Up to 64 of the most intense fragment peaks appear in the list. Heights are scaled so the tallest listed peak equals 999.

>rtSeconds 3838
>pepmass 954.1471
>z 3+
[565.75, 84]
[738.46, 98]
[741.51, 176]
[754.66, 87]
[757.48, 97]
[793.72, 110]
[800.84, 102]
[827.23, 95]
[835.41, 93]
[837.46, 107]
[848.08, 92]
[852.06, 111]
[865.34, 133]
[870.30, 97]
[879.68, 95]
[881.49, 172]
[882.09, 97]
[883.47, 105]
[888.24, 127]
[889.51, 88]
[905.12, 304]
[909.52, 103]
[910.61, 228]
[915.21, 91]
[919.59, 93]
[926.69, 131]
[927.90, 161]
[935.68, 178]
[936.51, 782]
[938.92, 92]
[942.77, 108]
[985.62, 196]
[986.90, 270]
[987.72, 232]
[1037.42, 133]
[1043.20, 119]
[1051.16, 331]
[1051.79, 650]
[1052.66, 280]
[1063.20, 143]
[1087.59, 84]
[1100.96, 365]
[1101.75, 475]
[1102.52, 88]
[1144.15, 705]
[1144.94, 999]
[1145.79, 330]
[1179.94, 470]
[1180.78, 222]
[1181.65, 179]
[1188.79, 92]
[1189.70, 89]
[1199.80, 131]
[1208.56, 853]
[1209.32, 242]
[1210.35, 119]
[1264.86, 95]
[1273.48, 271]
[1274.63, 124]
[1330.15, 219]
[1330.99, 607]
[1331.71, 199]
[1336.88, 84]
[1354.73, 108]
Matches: {"SLDEGASVEYDVIQGEKGPQ[Deamidated]AVNVNKL": "weak, 45%", "SLDEGASVEYDVIQGEKGPQAVN[Deamidated]VNKL": "very weak, 20%", "SLDEGASVEYDVIQGEKGPQAVNVN[Deamidated]KL": "very weak, 15%", "SLDEGASVEYDVIQ[Deamidated]GEKGPQAVNVNKL": "very weak, 5%"}
The peaks do not settle the modification site.
From protein: Cold shock protein (Beta-ribbon, CspA family) (SAMN02745229_03043, A0A1M6AVD0)
Interpreted peaks, taking the likeliest candidate: 757.48 [y7], 848.08 [y16^2+], 870.30 [b9-H2O], 888.24 [b9], 1051.79 [y19^2+], 1100.96 [y20^2+], 1144.94 [y21^2+], 1179.94 [y22^2+], 1208.56 [y23^2+], 1273.48 [y24^2+], 1330.99 [y25^2+], 1354.73 [y13]

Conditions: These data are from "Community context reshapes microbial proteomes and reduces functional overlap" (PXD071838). The proteins had been digested by trypsin. The fragments were produced by CID. The fragment scans are low resolution (about ±0.5 m/z).